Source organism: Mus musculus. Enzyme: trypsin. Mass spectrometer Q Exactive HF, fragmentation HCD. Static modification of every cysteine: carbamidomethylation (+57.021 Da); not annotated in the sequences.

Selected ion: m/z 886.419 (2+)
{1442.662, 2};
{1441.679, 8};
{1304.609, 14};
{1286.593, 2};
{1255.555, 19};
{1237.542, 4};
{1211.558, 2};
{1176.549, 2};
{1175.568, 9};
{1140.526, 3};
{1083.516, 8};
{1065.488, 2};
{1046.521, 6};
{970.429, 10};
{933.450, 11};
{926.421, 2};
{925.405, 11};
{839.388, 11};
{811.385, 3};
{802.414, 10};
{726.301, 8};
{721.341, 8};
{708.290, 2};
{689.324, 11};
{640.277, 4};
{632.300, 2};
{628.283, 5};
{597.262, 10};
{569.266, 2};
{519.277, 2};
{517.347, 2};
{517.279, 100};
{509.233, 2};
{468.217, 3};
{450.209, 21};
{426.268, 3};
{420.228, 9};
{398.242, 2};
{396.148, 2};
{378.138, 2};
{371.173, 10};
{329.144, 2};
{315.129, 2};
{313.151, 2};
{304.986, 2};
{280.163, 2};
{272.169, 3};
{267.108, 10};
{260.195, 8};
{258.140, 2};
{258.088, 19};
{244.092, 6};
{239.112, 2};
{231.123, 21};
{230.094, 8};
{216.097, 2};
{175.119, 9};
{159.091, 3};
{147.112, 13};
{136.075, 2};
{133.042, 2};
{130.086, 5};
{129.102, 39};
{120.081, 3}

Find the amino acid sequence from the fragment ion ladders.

The precursor, m/z 886.419 with charge state 2+, has neutral mass 1770.823 Da.

Beginning at water plus a proton (19.018), read the y ions from the C-terminus:
y1 147.112: +128.094 = K
y2 260.195: +113.083 = L/I
y3 420.228: +160.033 = C(+57.02)
y4 517.279: +97.051 = P
y5 632.300: +115.021 = D
y6 689.324: +57.024 = G
y7 802.414: +113.090 = L/I
y8 933.450: +131.036 = M
y9 1046.521: +113.071 = L/I
y10 1175.568: +129.047 = E
y11 1304.609: +129.041 = E
y12 1441.679: +137.070 = H
Between the last y ion and the whole peptide (MH+): 330.15 = residues left unassigned

For the b series, read from the N-terminus and start from a proton (1.007):
b 468.217: +467.210 = residues left unassigned
b 597.262: +129.045 = E
b 726.301: +129.039 = E
b 839.388: +113.087 = L/I
b 970.429: +131.041 = M
b 1083.516: +113.087 = L/I
b 1140.526: +57.010 = G
b 1255.555: +115.029 = D

Sequence with mass gaps: (330.15 Da)HEELMLGDPCLK. Each L may be isoleucine.

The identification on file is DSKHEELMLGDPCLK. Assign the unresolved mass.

DSK accounts for the 330.15 gap (calc. 330.154).
The whole peptide comes to 1770.828 Da, against 1770.823 measured.

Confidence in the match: 99%
Labelled peaks: 517.279 [y4] | 129.102 [y1-H2O] | 450.209 [b4-H2O] | 1255.555 [b11] | 258.088 [internal PC] | 1304.609 [y11] | 147.112 [y1] | 839.388 [b7] | 689.324 [y6] | 933.450 [y8] | 371.173 [internal PCL] | 970.429 [b8] | 597.262 [b5] | 802.414 [y7] | 267.108 [internal HE] | 1175.568 [y10] | 420.228 [y3] | 721.341 [y12^2] | 1083.516 [b9] | 726.301 [b6] | 230.094 [internal PC-CO] | 1441.679 [y12] | 260.195 [y2] | 1046.521 [y9] | 130.086 [y1-NH3] | 628.283 [b11^2] | 1237.542 [b11-H2O] | 468.217 [b4] | 1140.526 [b10] | 632.300 [y5] | 509.233 [internal HEEL] | 239.112 [internal HE-CO] | 396.148 [internal HEE] | 378.138 [internal HEE-H2O] | 313.151 [b3-H2O] | 1065.488 [b9-H2O] | 708.290 [b6-H2O] | 1286.593 [y11-H2O] | 569.266 [a5] | 133.042 [C(cam) immonium]